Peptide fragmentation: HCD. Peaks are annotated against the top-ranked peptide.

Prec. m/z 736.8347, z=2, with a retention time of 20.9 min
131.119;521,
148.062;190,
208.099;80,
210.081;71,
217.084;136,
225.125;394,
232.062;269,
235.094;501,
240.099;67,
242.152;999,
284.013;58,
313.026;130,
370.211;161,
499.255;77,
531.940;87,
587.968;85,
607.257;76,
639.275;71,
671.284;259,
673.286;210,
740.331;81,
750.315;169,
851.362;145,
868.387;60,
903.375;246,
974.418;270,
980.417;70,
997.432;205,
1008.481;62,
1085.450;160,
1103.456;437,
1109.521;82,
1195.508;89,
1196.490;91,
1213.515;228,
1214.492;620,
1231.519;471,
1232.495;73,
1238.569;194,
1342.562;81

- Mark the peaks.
  y1 148.062; y2-H2O 217.084; b2-NH3 225.125; y2 235.094; b2 242.152; b3 370.211; b4 499.255; y11-H2O^2 607.257; y12-H2O^2 671.284; y6 673.286; y8 903.375; y9 974.418; b9 1008.481; y10-H2O 1085.450; y10 1103.456; b10 1109.521; y11-H2O 1213.515; y11-NH3 1214.492; y11 1231.519; b11 1238.569

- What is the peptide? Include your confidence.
  LQQEATEHATESE
Estimated confidence: very strong
Alternatives: none in contention